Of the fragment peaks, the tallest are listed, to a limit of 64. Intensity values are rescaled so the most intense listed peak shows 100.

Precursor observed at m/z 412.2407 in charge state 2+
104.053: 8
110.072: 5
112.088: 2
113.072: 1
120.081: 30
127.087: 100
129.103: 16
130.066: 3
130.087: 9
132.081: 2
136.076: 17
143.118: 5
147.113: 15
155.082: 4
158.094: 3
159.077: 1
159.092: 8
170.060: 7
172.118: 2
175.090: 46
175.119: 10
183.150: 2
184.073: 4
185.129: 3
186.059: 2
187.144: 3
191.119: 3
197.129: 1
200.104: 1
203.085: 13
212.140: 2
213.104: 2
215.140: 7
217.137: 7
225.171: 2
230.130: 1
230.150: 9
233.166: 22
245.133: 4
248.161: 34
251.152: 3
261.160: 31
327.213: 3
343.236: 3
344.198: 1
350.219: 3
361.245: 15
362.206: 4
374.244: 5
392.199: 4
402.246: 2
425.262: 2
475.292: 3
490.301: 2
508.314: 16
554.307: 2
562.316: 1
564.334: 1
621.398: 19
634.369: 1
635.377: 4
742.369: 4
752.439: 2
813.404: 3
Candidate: AMLFLTK (prob. 99%)
Mods: none
Calculated mass: 822.4673 Da
Mass error: -0.6 ppm
Share of listed intensity explained: 60%
Bond coverage: 6 of 6
Taxon: Neurospora crassa
Order not shown by the fragments: none
What each peak is: a2+ at 175.090, y2+ at 248.161, internal LF at 261.160, imm(F) at 120.081, internal LF-CO at 233.166, y5+ at 621.398, y4+ at 508.314, y1-H2O+ at 129.103, y1+ at 147.113, y3+ at 361.245, b2+ at 203.085, y2-H2O+ at 230.150, y1-NH3+ at 130.087, imm(M) at 104.053, internal LT at 215.140, internal ML-CO at 217.137, internal LFL at 374.244, internal FLT at 362.206, internal ML at 245.133, internal MLF at 392.199, y3-H2O+ at 343.236, internal LT-CO at 187.144, internal LFLT at 475.292, y6+ at 752.439, y4-H2O+ at 490.301, internal LT-H2O at 197.129, internal FLT-H2O at 344.198

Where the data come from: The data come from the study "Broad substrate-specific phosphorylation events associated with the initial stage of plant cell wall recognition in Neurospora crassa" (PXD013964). This sample is of Neurospora crassa origin. The sample: strain: FGSC 2489; genotype: wild type; medium: Vogel's salts, pre-grown on 2% sucrose; treatment: D-xylose; dose: 2 mM; time: 2 minute. Proteolysis: trypsin. The data come from Q Exactive.